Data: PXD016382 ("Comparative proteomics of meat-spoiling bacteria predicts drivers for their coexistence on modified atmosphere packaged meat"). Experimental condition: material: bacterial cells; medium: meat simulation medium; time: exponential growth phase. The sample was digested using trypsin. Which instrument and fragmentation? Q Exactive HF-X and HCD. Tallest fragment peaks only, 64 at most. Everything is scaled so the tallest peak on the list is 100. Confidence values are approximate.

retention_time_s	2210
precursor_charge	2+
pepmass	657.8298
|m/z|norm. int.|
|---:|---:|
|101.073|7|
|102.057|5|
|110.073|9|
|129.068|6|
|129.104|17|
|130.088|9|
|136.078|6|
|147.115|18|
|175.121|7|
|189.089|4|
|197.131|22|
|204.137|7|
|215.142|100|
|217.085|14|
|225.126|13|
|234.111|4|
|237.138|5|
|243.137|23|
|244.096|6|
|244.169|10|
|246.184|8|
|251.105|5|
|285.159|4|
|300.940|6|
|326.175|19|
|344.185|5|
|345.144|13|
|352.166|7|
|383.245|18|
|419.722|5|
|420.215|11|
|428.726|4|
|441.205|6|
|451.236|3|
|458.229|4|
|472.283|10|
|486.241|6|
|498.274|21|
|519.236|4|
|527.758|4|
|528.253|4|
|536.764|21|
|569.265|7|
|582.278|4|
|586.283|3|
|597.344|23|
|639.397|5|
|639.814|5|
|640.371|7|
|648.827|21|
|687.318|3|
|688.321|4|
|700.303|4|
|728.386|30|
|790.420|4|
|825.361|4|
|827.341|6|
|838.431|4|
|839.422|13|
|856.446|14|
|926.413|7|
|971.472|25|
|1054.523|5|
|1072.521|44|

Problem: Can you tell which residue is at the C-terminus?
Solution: K, that is, lysine.

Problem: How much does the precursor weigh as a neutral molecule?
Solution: Result 1313.645 Da; calc: (m/z − 1.00728) × 2.

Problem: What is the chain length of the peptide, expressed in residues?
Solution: The peptide is 11 residues long.

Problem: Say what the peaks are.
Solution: y1+ = 147.12 | y2+ = 246.18 | y3+ = 383.25 | y4+ = 498.27 | y5+ = 597.34 | y6+ = 728.39 | y7+ = 856.45 | y7++ = 428.73 | y8+ = 971.47 | y8++ = 486.24 | y9+ = 1072.52 | y9++ = 536.76 | b2+ = 243.14 | b3+ = 344.19 | y1-H2O+ = 129.10 | y1-NH3+ = 130.09 | y7-H2O+ = 838.43 | y7-NH3+ = 839.42 | y7-H2O++ = 419.72 | y7-NH3++ = 420.22 | y9-H2O++ = 527.76 | y9-NH3++ = 528.25 | b2-H2O+ = 225.13 | b3-H2O+ = 326.18 | b4-H2O+ = 441.21 | b5-H2O+ = 569.27 | b6-H2O+ = 700.30 | a1+ = 102.06 | a2+ = 215.14 | prec-H2O++ = 648.83 | int. TD-CO = 189.09 | int. TD = 217.09 | int. HV = 237.14 | int. DQ = 244.10 | int. TDQ = 345.14 | int. VDH = 352.17 | int. VDHV = 451.24 | int. ITDQ = 458.23 | Imm-Q = 101.07 | Imm-H = 110.07

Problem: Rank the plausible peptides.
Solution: EITDQMVDHVK
Certainty: confident, 99%

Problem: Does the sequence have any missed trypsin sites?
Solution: None present.

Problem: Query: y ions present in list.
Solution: y1, y2, y3, y4, y5, y6, y7, y8 and y9.

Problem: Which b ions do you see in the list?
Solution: b2 and b3.